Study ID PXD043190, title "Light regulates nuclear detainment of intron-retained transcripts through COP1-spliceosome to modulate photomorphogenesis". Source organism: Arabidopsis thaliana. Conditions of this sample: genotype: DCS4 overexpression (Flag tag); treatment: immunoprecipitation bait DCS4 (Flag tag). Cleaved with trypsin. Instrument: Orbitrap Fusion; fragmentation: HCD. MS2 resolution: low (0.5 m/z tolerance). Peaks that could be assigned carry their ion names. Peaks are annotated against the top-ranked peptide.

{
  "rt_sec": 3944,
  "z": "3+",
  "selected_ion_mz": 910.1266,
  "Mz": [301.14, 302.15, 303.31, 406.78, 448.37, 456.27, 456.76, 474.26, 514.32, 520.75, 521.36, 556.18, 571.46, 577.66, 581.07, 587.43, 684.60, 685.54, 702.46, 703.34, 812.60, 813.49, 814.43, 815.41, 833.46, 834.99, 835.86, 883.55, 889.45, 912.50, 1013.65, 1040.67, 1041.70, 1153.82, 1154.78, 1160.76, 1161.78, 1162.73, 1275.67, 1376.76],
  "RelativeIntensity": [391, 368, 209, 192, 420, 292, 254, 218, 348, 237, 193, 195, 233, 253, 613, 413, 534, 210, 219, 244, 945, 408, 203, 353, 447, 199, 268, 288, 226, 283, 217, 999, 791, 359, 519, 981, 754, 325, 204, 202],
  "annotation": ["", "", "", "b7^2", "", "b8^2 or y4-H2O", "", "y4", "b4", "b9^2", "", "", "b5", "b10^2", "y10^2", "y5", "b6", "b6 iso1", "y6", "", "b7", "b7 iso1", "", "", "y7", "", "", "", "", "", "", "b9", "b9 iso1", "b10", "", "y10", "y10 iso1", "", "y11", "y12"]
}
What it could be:
1. RELDGIQVELQATDPTEMDLDVLK [almost certain, 99%]
Modifications: none | Elemental formula: C116H194N30O43S | Monoisotopic mass: 2727.3637 Da | Mass error: -2.1 ppm | Explained intensity: 66% | Bond coverage: 13 of 23 | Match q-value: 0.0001